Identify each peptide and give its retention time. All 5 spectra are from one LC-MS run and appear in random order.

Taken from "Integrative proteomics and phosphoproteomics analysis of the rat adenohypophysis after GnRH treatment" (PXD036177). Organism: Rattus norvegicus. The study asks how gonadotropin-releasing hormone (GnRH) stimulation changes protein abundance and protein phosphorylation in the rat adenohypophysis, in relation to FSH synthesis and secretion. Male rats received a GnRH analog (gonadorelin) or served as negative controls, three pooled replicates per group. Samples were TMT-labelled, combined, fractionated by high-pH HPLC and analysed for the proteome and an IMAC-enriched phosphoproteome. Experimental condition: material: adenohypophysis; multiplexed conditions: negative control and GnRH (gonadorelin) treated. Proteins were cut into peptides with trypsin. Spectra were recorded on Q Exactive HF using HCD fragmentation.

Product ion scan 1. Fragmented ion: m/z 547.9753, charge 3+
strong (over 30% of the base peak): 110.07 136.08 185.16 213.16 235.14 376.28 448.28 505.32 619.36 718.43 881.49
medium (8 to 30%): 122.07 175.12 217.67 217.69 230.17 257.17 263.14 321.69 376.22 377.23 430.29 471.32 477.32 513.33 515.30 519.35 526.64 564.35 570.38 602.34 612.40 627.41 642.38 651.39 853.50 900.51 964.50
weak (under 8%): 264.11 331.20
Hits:
1) [TMT6plex]-AGLVGPEM[Oxidation]HEK[TMT6plex] - 0.99
Peaks accounted for:
110.07: imm(H)
230.17: whole tag
321.69: y3++
376.28: y1
471.32: b3
505.32: y2
526.64: precursor-CH4SO+++
570.38: b4
627.41: b5
642.38: y3
853.50: b7
RT: 22.0 min

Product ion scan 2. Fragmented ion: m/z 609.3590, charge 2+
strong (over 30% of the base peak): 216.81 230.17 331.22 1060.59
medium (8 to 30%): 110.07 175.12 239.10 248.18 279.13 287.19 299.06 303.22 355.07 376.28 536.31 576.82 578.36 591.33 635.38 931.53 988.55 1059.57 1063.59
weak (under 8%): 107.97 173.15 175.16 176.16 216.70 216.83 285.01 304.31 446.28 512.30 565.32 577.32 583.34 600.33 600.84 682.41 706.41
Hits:
1) [TMT6plex]-GPQAVC[Carbamidomethyl]K[TMT6plex] - 0.99
Peaks accounted for:
230.17: whole tag
287.19: b1
376.28: y1
512.30: b3
536.31: y2
583.34: b4
600.84: precursor-NH3++
635.38: y3
682.41: b5
706.41: y4
931.53: y6
RT: 18.9 min

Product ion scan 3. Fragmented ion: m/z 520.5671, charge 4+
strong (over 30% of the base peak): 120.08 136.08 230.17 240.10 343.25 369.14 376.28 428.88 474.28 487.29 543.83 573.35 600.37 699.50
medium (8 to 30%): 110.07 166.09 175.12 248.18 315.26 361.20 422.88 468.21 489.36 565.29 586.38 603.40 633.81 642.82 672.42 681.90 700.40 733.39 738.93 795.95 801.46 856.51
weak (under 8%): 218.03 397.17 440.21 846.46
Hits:
1) [TMT6plex]-GDK[TMT6plex]VDILYNNIK[TMT6plex] - 0.99
Peaks accounted for:
136.08: imm(Y)
230.17: whole tag
376.28: y1
487.29: b5++
489.36: y2
543.83: b6++
586.38: y3-NH3
600.37: b7++
603.40: y3
681.90: b8++
738.93: b9++
795.95: b10++
RT: 43.3 min

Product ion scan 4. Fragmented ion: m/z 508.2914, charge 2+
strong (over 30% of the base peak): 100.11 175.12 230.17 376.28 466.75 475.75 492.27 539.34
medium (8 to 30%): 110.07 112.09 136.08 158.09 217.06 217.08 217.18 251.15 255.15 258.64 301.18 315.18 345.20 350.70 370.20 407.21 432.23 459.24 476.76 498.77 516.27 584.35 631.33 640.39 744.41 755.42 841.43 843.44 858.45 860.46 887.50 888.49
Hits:
1) [TMT6plex]-SDGAAIPR - 0.98
Peaks accounted for:
112.09: imm(R-NH3)
158.09: y1-NH3
175.12: y1
230.17: whole tag
255.15: y2-NH3
432.23: b2
584.35: y6
631.33: b5
744.41: b6
RT: 16.5 min

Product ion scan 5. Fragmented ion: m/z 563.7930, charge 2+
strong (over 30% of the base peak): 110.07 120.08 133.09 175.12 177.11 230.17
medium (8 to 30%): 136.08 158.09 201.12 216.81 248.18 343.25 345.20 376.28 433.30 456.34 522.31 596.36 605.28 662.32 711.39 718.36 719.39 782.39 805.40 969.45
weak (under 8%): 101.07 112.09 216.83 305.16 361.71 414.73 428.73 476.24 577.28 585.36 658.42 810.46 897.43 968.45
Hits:
1) [TMT6plex]-DMEISFR - 0.99
Peaks accounted for:
112.09: imm(R-NH3)
120.08: imm(F)
158.09: y1-NH3
175.12: y1
230.17: whole tag
305.16: y2-NH3
345.20: b1
476.24: b2
522.31: y4
577.28: a3
605.28: b3
718.36: b4
782.39: y6
805.40: b5
RT: 36.8 min